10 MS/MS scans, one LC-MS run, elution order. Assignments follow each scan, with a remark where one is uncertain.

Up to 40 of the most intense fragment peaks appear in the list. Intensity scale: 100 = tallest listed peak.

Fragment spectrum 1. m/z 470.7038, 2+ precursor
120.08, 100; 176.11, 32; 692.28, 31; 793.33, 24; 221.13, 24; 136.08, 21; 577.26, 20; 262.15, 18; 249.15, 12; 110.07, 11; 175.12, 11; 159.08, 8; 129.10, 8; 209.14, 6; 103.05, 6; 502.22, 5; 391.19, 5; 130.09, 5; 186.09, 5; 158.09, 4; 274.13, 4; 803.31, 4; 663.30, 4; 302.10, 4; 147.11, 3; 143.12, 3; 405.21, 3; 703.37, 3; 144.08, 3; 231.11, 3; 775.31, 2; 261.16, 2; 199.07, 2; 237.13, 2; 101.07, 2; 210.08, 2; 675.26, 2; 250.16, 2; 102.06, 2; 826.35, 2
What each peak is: 102.06 imm(E), 120.08 imm(F), 158.09 y1-17, 175.12 y1, 221.13 a2, 231.11 b2-18, 262.15 y2, 302.10 DE[Carbamidomethyl] internal, 391.19 y3, 577.26 y4, 675.26 y5-17, 692.28 y5, 775.31 y6-18, 793.33 y6
Possible sequences:
#1 FTDE[Carbamidomethyl]ESR (prob. 70%)

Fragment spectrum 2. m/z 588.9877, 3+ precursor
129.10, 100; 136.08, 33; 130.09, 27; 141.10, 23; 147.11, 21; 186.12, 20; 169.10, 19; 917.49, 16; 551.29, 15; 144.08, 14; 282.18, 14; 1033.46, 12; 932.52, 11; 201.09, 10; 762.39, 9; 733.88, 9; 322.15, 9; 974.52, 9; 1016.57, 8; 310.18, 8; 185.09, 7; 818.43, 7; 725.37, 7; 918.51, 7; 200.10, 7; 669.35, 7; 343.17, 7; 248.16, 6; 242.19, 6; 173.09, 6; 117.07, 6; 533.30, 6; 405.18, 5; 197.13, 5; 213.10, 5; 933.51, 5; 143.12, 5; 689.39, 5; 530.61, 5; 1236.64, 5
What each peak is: 129.10 y1-18, 136.08 imm(Y), 141.10 b2-18^2, 143.12 a1, 147.11 y1, 248.16 y2, 282.18 b2-17, 533.30 y5, 669.35 y12^2, 689.39 y6, 725.37 y13-17^2, 733.88 y13^2, 818.43 y7, 917.49 y8, 1016.57 y9, 1236.64 y11
Possible sequences:
#1 [Carbamidomethyl]-LKETGYVVERPSTTK (prob. 40%)
#2 LKE[Carbamidomethyl]TGYVVERPSTTK (prob. 30%)
The doubt is over which residue is modified.

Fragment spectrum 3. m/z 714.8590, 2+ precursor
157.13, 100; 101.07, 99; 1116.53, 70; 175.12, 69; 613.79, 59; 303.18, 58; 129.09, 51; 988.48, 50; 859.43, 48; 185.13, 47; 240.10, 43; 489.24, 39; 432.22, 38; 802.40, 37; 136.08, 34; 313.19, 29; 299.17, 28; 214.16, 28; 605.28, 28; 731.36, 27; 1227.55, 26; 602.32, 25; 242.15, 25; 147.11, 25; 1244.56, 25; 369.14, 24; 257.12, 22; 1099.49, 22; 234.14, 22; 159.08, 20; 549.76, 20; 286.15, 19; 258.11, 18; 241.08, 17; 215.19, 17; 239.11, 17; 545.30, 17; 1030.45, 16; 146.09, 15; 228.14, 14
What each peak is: 101.07 imm(Q), 157.13 a2, 175.12 y1, 185.13 b2, 214.16 LQ-28 internal, 240.10 QE-18 internal, 242.15 LQ internal, 257.12 QQ internal, 258.11 QE internal, 286.15 y2-17, 303.18 y2, 313.19 b3, 432.22 y3, 545.30 y4, 549.76 y8-18^2, 613.79 y9-18^2, 731.36 y5, 859.43 y6, 988.48 y7, 1099.49 y8-17, 1116.53 y8, 1227.55 y9-17
Possible sequences:
#1 ALQQEQE[Carbamidomethyl]IEQR (prob. 45%)
#2 ALQQEQEIE[Carbamidomethyl]QR (prob. 25%)
The doubt is over which residue is modified.

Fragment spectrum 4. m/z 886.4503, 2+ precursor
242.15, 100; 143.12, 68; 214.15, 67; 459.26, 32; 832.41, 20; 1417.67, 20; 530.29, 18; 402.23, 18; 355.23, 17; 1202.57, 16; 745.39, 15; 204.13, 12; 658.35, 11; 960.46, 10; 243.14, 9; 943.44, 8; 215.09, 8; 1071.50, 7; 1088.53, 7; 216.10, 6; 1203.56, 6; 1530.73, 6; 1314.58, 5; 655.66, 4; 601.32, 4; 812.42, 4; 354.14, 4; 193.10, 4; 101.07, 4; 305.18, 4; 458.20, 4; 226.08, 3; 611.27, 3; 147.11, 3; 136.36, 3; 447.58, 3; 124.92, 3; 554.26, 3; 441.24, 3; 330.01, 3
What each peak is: 101.07 imm(Q), 143.12 a1, 147.11 y1, 204.13 y2, 214.15 a2, 216.10 SQ internal, 242.15 b2, 305.18 y3, 355.23 b3, 402.23 y4, 441.24 y5-18, 458.20 SQNQ internal, 459.26 y5, 530.29 y6, 601.32 y7, 658.35 y8, 745.39 y9, 812.42 b7, 832.41 y10, 943.44 y11-17, 1071.50 y12-17, 1088.53 y12, 1202.57 y13, 1417.67 y15, 1530.73 y16
Possible sequences:
#1 [Carbamidomethyl]-LALSQNQQSSGAAGPTGK (prob. 70%)

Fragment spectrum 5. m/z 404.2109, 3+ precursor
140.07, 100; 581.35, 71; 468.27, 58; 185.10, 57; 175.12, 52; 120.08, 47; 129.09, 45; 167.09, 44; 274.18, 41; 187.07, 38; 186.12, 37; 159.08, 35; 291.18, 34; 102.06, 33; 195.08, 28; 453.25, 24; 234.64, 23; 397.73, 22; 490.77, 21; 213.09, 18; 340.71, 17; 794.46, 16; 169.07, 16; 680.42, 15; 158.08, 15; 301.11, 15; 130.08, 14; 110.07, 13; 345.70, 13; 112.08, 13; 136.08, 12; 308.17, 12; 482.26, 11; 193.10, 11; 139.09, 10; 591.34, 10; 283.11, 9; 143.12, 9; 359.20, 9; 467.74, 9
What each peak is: 102.06 a1, 110.07 imm(H), 175.12 y1, 213.09 b2-18, 234.64 y3^2, 291.18 y4^2, 301.11 GEN internal, 340.71 y5^2, 397.73 y6^2, 453.25 y7-18^2, 468.27 y3, 482.26 y8-17^2, 490.77 y8^2, 581.35 y4, 680.42 y5, 794.46 y6
Possible sequences:
#1 ETGENVLH[Carbamidomethyl]VR (prob. 75%)

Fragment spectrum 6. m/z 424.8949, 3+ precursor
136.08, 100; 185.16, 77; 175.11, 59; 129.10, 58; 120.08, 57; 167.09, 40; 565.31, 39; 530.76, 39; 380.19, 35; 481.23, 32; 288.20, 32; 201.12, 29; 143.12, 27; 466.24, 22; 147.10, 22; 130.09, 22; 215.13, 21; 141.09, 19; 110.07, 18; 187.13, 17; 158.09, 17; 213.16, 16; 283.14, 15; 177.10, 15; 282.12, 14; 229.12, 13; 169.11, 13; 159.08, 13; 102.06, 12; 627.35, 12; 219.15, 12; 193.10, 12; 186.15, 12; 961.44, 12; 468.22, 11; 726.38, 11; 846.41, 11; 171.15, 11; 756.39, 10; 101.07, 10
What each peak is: 101.07 imm(Q), 110.07 imm(H), 136.08 imm(Y), 158.09 y1-17, 185.16 a2, 213.16 b2, 282.12 SH[Carbamidomethyl] internal, 380.19 y5^2, 466.24 y3, 481.23 y7^2, 530.76 y8^2, 565.31 y4, 846.41 y6, 961.44 y7
Possible sequences:
#1 LVVDSH[Carbamidomethyl]VQYR (prob. 90%)
Calculated monoisotopic mass: 1271.6622 Da
Mass error: +0.5 ppm
Residues the ladder does not order: L1-V2, Q8-R10

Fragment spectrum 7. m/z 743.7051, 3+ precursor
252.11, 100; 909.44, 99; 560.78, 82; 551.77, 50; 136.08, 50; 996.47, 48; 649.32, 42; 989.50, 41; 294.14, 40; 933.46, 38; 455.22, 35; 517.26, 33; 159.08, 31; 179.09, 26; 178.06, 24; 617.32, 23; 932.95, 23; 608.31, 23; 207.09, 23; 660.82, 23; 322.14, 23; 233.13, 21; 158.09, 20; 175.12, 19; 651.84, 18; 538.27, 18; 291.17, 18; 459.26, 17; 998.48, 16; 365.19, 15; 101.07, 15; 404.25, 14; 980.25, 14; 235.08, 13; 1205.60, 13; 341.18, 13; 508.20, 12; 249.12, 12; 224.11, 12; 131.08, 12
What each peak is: 101.07 imm(Q), 131.08 SA-28 internal, 136.08 imm(Y), 158.09 y1-17, 159.08 SA internal, 175.12 y1, 224.11 a2, 252.11 b2, 365.19 b3, 455.22 y8^2, 517.26 b9^2, 551.77 b10-18^2, 560.78 b10^2, 608.31 b11-18^2, 617.32 b11^2, 649.32 y6, 651.84 b12-18^2, 660.82 b12^2, 909.44 y8, 932.95 y17^2, 933.46 y17^2 iso1, 989.50 y18^2, 996.47 y9
Possible sequences:
#1 GH[Carbamidomethyl]LSRPEAQSLSPYTTSANR (prob. 25%)
#2 [Carbamidomethyl]-GHLSRPEAQSLSPYTTSANR (prob. 10%)
The doubt is over which residue is modified.

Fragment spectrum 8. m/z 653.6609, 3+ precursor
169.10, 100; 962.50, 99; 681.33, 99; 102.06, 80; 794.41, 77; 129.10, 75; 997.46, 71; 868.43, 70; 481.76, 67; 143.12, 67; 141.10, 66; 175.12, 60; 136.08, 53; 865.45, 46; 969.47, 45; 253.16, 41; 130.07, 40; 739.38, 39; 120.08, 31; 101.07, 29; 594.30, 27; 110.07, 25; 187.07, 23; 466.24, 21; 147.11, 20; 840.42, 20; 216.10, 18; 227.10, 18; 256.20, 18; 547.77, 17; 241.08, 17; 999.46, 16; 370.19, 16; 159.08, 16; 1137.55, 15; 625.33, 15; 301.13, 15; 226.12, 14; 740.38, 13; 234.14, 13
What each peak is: 101.07 imm(Q), 102.06 imm(E), 136.08 imm(Y), 143.12 a1, 159.08 GE-28 internal, 175.12 y1, 187.07 GE internal, 216.10 SQ internal, 227.10 EP internal, 370.19 b8^2, 466.24 y3, 481.76 y8^2, 547.77 b11^2, 594.30 y4, 625.33 b6, 681.33 y5, 739.38 b8, 794.41 y6, 865.45 y7, 868.43 b9, 962.50 y8, 969.47 a10, 997.46 b10
Possible sequences:
#1 [Carbamidomethyl]-LRGPSGGGEEPALSQYQR (prob. 50%)

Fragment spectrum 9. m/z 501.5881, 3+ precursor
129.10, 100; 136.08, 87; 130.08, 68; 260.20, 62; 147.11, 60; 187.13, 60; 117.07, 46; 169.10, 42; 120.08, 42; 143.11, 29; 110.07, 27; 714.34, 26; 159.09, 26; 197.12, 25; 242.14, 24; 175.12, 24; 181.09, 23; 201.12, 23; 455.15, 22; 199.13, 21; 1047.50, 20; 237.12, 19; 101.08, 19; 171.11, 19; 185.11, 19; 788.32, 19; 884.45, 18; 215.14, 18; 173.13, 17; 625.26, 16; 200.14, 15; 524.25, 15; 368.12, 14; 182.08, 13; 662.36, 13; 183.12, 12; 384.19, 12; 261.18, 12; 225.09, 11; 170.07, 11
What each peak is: 110.07 imm(H), 117.07 a1, 129.10 y1-18, 136.08 imm(Y), 260.20 y2, 368.12 HDD internal, 455.15 SHDD internal, 524.25 y9^2, 714.34 y6, 884.45 y8, 1047.50 y9
Possible sequences:
#1 [Carbamidomethyl]-SPTLYGISHDDLK (prob. 35%)

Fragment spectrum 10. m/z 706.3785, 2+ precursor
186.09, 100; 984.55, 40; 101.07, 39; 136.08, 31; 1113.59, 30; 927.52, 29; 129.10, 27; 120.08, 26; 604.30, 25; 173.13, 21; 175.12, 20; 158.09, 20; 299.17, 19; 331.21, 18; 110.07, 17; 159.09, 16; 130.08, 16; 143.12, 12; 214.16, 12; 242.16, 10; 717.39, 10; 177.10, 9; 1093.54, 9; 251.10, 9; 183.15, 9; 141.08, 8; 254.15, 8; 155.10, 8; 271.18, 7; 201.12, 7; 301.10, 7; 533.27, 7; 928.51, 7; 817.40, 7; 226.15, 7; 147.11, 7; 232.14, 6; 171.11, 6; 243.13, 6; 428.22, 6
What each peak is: 101.07 a1, 143.12 GI-28 internal, 158.09 a2, 171.11 GI internal, 175.12 y1, 186.09 b2, 232.14 y2, 243.13 IE internal, 271.18 a3, 299.17 b3, 331.21 y3, 428.22 b4, 533.27 y5, 604.30 y6, 717.39 y7, 927.52 y9, 984.55 y10, 1113.59 y11
Possible sequences:
#1 [Carbamidomethyl]-AGIEGPLLASDVGR (prob. 70%)

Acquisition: The material is from Homo sapiens. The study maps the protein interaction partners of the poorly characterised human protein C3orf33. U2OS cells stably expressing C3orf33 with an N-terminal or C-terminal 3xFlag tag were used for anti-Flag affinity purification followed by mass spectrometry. Sample conditions: strain: U2OS; material: cells; genotype: stable expression of 3xFlag-tagged C3orf33; treatment: anti-Flag affinity purification; medium: DMEM high glucose with 10% FBS; extract: anti-Flag bead eluate (3xFlag peptide competition). Proteolysis: trypsin. Acquired on Q Exactive.